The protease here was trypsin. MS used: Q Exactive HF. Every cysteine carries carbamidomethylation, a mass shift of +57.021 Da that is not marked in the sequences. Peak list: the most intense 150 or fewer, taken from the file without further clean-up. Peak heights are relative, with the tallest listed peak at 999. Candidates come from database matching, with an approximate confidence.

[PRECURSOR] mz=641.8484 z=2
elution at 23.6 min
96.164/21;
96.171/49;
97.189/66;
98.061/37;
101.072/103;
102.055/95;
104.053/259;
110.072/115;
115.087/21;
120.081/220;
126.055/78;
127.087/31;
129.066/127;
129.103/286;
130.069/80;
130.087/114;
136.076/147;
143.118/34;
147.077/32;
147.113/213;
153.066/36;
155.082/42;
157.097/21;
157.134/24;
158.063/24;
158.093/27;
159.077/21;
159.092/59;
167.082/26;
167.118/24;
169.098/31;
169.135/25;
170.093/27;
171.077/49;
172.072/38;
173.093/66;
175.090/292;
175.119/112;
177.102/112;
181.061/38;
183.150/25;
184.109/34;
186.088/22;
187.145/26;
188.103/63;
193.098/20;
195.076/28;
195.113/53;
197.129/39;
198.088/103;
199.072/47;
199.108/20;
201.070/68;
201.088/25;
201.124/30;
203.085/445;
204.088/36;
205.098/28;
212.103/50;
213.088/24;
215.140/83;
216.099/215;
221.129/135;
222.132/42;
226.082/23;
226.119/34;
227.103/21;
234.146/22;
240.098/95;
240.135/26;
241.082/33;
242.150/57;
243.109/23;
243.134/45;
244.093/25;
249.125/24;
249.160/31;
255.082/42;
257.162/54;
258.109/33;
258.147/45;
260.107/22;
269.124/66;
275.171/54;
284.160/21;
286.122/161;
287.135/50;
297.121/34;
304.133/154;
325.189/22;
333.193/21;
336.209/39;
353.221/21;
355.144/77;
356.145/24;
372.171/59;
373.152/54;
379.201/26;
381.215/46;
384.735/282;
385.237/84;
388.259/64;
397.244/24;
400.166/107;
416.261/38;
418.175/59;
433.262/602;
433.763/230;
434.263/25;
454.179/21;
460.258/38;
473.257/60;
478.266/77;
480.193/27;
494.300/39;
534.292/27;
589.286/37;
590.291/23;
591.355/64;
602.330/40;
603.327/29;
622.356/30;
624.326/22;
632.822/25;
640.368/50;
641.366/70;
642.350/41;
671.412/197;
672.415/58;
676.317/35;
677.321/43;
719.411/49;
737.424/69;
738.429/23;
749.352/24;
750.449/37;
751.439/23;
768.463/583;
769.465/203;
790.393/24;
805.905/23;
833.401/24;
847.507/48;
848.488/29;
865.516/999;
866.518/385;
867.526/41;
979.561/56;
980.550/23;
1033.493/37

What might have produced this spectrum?
MATNPPPSVLQK (prob. 0.99)

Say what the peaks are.
immonium Q 101.072; immonium M 104.053; y1-H2O 129.103; y1-NH3 130.087; y1 147.113; internal AT-H2O 155.082; internal PP-CO 167.118; internal AT 173.093; a2 175.090; internal NP-CO 184.109; internal TN-CO 188.103; internal PP 195.113; internal TN-H2O 198.088; b2 203.085; b2 M+1 204.088; internal NP 212.103; internal TN 216.099; internal LQ 242.150; y2-H2O 257.162; y2-NH3 258.147; internal ATN-H2O 269.124; y2 275.171; internal PSV 284.160; b3-H2O 286.122; internal ATN 287.135; b3 304.133; y6²⁺ 336.209; internal PPPS 379.201; internal PPSV 381.215; y7²⁺ 384.735; y7²⁺ M+1 385.237; y3 388.259; internal PSVL 397.244; b4-H2O 400.166; b4 418.175; y8²⁺ 433.262; y8²⁺ M+1 433.763; y8²⁺ M+2 434.263; internal PPPSV 478.266; internal PPSVL 494.300; internal PPPSVL 591.355; internal PPSVLQ 622.356; y6 671.412; y6 M+1 672.415; y7-H2O 750.449; y7-NH3 751.439; y7 768.463; y7 M+1 769.465; y8-H2O 847.507; y8-NH3 848.488; y8 865.516; y8 M+1 866.518; y8 M+2 867.526; y9 979.561

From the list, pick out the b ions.
b2, b3 and b4.

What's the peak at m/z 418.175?
m/z 418.175 is assigned as b4, that is, the first 4 residues (MATN), charge 1+.